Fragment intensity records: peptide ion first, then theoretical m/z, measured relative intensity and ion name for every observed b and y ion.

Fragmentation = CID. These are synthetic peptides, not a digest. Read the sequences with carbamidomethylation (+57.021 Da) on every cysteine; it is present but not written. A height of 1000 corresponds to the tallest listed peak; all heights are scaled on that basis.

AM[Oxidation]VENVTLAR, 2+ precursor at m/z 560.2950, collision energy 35
175.1190,40 = y1
219.0798,230 = b2
246.1561,170 = y2
318.1482,160 = b3
359.2401,150 = y3
447.1908,120 = b4
451.2587,20 = y8++
460.2878,520 = y4
524.7764,130 = y9++
660.3021,230 = b6
673.3992,270 = y6
761.3498,60 = b7
802.4418,500 = y7
874.4339,110 = b8
901.5101,1000 = y8
945.4710,60 = b9

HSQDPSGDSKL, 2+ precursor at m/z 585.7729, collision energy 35
225.0982,100 = b2
260.1969,30 = y2
347.2289,300 = y3
352.1847,10 = y7++
353.1568,40 = b3
456.1781,10 = b9++
468.1837,950 = b4
517.2435,20 = y10++
519.2773,30 = y5
520.2256,80 = b10++
565.2365,10 = b5
652.2686,40 = b6
703.3621,1000 = y7
709.2900,30 = b7
818.3890,50 = y8
824.3170,450 = b8
911.3489,230 = b9
946.4476,50 = y9
1033.4796,120 = y10
1039.4440,30 = b10

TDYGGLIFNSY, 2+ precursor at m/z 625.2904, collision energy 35
182.0812,50 = y1
217.0819,20 = b2
269.1132,100 = y2
380.1452,60 = b3
383.1561,120 = y3
437.1667,40 = b4
494.1881,90 = b5
530.2245,890 = y4
607.2722,1000 = b6
643.3086,500 = y5
720.3563,880 = b7
756.3926,40 = y6
813.4141,30 = y7
867.4247,200 = b8
870.4356,70 = y8
981.4677,100 = b9
1033.4989,10 = y9
1068.4996,200 = b10

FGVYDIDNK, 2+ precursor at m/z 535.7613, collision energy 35
205.0972,160 = b2
261.1557,140 = y2
304.1656,200 = b3
376.1827,90 = y3
433.7163,90 = y7++
467.2289,70 = b4
489.2667,130 = y4
582.2559,100 = b5
604.2937,270 = y5
695.3399,60 = b6
767.3570,1000 = y6
810.3668,210 = b7
866.4254,270 = y7
923.4469,130 = y8
924.4098,50 = b8

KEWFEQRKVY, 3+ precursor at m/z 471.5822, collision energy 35
182.0812,84 = y1
281.1496,24 = y2
347.2057,446 = y5++
411.7271,48 = y6++
485.2613,36 = y7++
502.7511,24 = b7++
566.7985,60 = b8++
578.3009,434 = y8++
591.2925,12 = b4
616.3328,145 = b9++
642.8222,1000 = y9++
693.4042,12 = y5
720.3351,84 = b5

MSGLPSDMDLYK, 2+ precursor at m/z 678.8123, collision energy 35
219.0798,30 = b2
276.1013,90 = b3
389.1853,160 = b4
484.7233,60 = y8++
613.2921,20 = y11++
669.3276,80 = y5
871.3866,20 = y7
968.4393,1000 = y8
1138.5449,50 = y10
1225.5769,20 = y11

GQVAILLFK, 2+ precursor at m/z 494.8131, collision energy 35
147.1128,20 = y1
186.0873,520 = b2
260.6783,20 = y4++
285.1557,370 = b3
294.1812,150 = y2
352.7389,20 = y6++
356.1928,140 = b4
402.2731,40 = y7++
407.2653,250 = y3
466.3024,130 = y8++
469.2769,160 = b5
520.3494,190 = y4
582.3610,80 = b6
633.4334,230 = y5
695.4450,120 = b7
704.4705,1000 = y6
803.5389,760 = y7
842.5134,60 = b8

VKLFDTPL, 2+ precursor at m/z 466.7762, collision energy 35
228.1707,390 = b2
229.1547,890 = y2
330.2024,410 = y3
341.2547,80 = b3
401.2289,250 = b7++
417.2420,90 = y7++
445.2293,340 = y4
488.3231,270 = b4
592.2977,90 = y5
603.3501,390 = b5
704.3978,650 = b6
705.3818,1000 = y6
833.4767,40 = y7

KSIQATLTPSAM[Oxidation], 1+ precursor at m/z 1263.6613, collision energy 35
421.1751,50 = y4
457.2769,10 = b4
522.2228,20 = y5
528.3140,30 = b5
629.3617,60 = b6
736.3546,10 = y7
742.4457,250 = b7
807.3917,130 = y8
843.4935,1000 = b8
935.4503,20 = y9
940.5462,30 = b9
1027.5782,70 = b10
1098.6154,480 = b11
1135.5664,10 = y11

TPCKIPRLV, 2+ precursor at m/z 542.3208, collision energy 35
199.1077,30 = b2
359.1384,30 = b3
363.2552,20 = y6++
387.2714,30 = y3
427.2393,70 = b7++
443.2706,900 = y7++
484.3242,1000 = y4
487.2333,200 = b4
491.7970,530 = y8++
597.4083,360 = y5
600.3174,190 = b5
725.5032,290 = y6
885.5339,130 = y7

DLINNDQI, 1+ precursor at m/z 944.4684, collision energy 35
342.2024,90 = b3
375.1874,50 = y3
456.2453,110 = b4
489.2303,60 = y4
570.2882,170 = b5
603.2733,280 = y5
685.3151,510 = b6
716.3574,170 = y6
813.3737,1000 = b7
829.4414,10 = y7

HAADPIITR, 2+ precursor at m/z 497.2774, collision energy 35
175.1190,30 = y1
209.1033,370 = b2
276.1666,10 = y2
280.1404,40 = b3
389.2507,10 = y3
395.1674,560 = b4
599.3875,1000 = y5
605.3042,20 = b6
714.4145,120 = y6
718.3882,20 = b7
785.4516,470 = y7
819.4359,10 = b8
856.4887,220 = y8

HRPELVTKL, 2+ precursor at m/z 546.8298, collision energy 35
230.6601,20 = y4++
260.1969,110 = y2
294.1673,150 = b2
317.1770,20 = b5++
361.2445,100 = y3
366.7112,50 = b6++
391.2201,20 = b3
400.2498,10 = y7++
417.2350,170 = b7++
460.3130,60 = y4
481.2825,1000 = b8++
520.2626,150 = b4
573.3970,60 = y5
633.3467,100 = b5
732.4152,530 = b6
799.4924,110 = y7
833.4628,330 = b7
955.5935,10 = y8
961.5578,20 = b8

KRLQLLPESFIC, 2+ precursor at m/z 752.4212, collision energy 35
292.1326,70 = y2
398.2874,10 = b3
439.2010,20 = y3
526.3460,60 = b4
533.3244,20 = b9++
606.8586,370 = b10++
639.4301,160 = b5
655.2756,20 = y5
663.4006,1000 = b11++
688.3738,20 = y11++
849.5669,30 = b7
865.4124,110 = y7
978.6095,120 = b8
1065.6415,30 = b9
1212.7100,120 = b10
1219.6392,20 = y10
1325.7939,100 = b11
1375.7402,20 = y11